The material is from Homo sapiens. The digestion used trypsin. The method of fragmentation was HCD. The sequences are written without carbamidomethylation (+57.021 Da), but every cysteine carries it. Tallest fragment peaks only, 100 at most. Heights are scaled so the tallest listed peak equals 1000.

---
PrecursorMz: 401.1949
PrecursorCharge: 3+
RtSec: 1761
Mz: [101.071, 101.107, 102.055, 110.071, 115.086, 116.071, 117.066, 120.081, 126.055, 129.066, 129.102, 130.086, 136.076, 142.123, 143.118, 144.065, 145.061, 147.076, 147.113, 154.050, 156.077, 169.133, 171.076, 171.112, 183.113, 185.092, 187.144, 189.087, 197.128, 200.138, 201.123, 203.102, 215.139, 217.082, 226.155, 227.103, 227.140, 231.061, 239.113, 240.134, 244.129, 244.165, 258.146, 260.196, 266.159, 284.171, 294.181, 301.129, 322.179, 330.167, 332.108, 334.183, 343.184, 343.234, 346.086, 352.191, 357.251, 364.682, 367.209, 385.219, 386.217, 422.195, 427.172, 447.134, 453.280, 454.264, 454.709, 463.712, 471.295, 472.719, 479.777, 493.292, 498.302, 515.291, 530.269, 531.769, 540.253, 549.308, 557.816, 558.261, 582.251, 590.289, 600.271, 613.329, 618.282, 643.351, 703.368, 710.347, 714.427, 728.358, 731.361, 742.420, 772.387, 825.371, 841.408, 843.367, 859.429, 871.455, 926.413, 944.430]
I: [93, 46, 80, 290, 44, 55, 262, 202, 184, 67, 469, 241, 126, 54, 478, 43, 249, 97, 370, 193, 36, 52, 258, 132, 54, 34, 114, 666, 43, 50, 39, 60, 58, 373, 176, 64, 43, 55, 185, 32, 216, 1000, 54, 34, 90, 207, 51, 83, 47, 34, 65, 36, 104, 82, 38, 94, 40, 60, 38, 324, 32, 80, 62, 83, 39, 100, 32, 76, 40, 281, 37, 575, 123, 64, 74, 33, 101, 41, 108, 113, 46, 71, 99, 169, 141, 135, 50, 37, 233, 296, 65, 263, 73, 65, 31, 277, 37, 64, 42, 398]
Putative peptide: SGITDDDITHK (high, 99%)
Modifications: none | Molecular formula: C49H80N14O21 | Error: +0.5 ppm | Cleavages seen: 9 of 10 | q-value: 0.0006 | Organism: Homo sapiens | Observed mass: 1200.563 Da
Ion assignments: [(147.113, "y1"), (284.171, "y2"), (385.219, "y3"), (498.302, "y4"), (613.329, "y5"), (728.358, "y6"), (364.682, "y6++"), (422.195, "y7++"), (944.430, "y8"), (472.719, "y8++"), (145.061, "b2"), (258.146, "b3"), (129.102, "y1-H2O"), (130.086, "y1-NH3"), (266.159, "y2-H2O"), (367.209, "y3-H2O"), (710.347, "y6-H2O"), (825.371, "y7-H2O"), (926.413, "y8-H2O"), (463.712, "y8-H2O++"), (240.134, "b3-H2O"), (117.066, "a2"), (330.167, "int. ITD"), (332.108, "int. TDD"), (346.086, "int. DDD"), (447.134, "int. TDDD"), (101.107, "immonium K"), (110.071, "immonium H")]